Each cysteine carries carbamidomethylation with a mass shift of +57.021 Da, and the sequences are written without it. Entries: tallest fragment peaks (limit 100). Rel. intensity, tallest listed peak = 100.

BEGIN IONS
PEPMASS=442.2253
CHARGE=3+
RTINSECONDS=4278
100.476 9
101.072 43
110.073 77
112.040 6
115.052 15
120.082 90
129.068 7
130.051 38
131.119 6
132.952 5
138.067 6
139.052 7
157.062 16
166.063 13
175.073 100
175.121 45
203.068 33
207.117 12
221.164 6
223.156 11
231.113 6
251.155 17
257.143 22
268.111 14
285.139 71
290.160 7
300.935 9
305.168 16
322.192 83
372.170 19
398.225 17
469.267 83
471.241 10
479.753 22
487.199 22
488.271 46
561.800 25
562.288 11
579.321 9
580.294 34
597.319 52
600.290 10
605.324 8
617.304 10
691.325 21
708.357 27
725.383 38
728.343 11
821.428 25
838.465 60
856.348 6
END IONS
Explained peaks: 175.121 (y1+), 322.192 (y2+), 469.267 (y3+), 597.319 (y4+), 725.383 (y5+), 838.465 (y6+), 488.271 (y7++), 561.800 (y8++), 605.324 (y9++), 203.068 (b2+), 487.199 (b4+), 600.290 (b5+), 728.343 (b6+), 305.168 (y2-NH3+), 580.294 (y4-NH3+), 708.357 (y5-NH3+), 821.428 (y6-NH3+), 479.753 (y7-NH3++), 175.073 (a2+), 223.156 (int. HL-CO), 251.155 (int. HL), 257.143 (int. FH-CO), 285.139 (int. FH), 372.170 (int. SFH), 398.225 (int. FHL), 101.072 (imm. Q), 110.073 (imm. H), 120.082 (imm. F)
Interpretation: DSFHLQQFFR
Confidence: 0.99
Mods: none
Monoisotopic mass: 1323.6360 Da
Precursor mass error: +13.6 ppm
Protein: Spectrin alpha chain, non-erythrocytic 1 (SPTAN1, Q13813)
Location: 571-580
Protein's organism: Homo sapiens
Order not fixed by the main ion series: none

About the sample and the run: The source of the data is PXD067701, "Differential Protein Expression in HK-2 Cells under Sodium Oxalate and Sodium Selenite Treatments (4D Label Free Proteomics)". Material from Homo sapiens was analysed. Sample details: strain: HK-2; material: cells. Protease: trypsin. Setup: Q Exactive, HCD.